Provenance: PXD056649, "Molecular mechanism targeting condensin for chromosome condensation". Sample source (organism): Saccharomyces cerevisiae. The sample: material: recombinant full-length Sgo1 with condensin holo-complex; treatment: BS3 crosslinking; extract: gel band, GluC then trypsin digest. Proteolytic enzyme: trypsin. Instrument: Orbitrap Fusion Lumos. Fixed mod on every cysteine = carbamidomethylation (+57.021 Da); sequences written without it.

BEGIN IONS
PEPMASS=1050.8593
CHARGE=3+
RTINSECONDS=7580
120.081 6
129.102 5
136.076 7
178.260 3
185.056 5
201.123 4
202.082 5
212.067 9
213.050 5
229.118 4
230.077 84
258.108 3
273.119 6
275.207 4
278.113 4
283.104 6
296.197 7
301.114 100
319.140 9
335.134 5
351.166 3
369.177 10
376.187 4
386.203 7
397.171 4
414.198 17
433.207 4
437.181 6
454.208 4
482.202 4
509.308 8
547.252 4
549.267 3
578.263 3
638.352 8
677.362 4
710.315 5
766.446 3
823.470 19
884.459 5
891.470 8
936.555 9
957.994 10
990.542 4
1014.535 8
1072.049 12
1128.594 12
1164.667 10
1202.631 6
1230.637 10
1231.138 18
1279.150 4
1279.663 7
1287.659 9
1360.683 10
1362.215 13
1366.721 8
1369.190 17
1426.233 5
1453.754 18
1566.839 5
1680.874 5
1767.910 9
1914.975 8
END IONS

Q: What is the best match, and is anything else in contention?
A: DNAIYNGFIDIFSNLSSDDLLGKESFKK (confidence 0.99)

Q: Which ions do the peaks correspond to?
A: 275.207 y2 +KK | 509.308 y4 +SF | 638.352 y5 +E | 766.446 y6 +K | 823.470 y7 +G | 936.555 y8 +L | 1164.667 y10 +DL | 1366.721 y12 +SD | 1453.754 y13 +S | 1566.839 y14 +L | 1680.874 y15 +N | 1767.910 y16 +S | 884.459 y16 2+ | 1914.975 y17 +F | 957.994 y17 2+ | 1014.535 y18 2+ +I | 1072.049 y19 2+ +D | 1128.594 y20 2+ +I | 1230.637 y22 2+ +GF | 1287.659 y23 2+ +N | 1369.190 y24 2+ +Y | 230.077 b2 +DN | 301.114 b3 +A | 414.198 b4 +I | 129.102 y1-H2O | 1279.150 y23-NH3 2+ | 1360.683 y24-NH3 2+ | 212.067 b2-H2O | 213.050 b2-NH3 | 283.104 b3-H2O | 397.171 b4-NH3 | 202.082 a2 | 273.119 a3 | 386.203 a4 | 201.123 int LS | 229.118 int ID | 278.113 int YN | 319.140 int NGF | 335.134 int YNG | 376.187 int FID | 433.207 int GFID | 482.202 int YNGF | 120.081 imm F | 136.076 imm Y | 1231.138 y22 2+ M+1

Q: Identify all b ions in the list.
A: b2, b3 and b4.

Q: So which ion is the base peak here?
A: The annotation at m/z 301.114 is b3, which stands for the first 3 residues (DNA), charge 1+.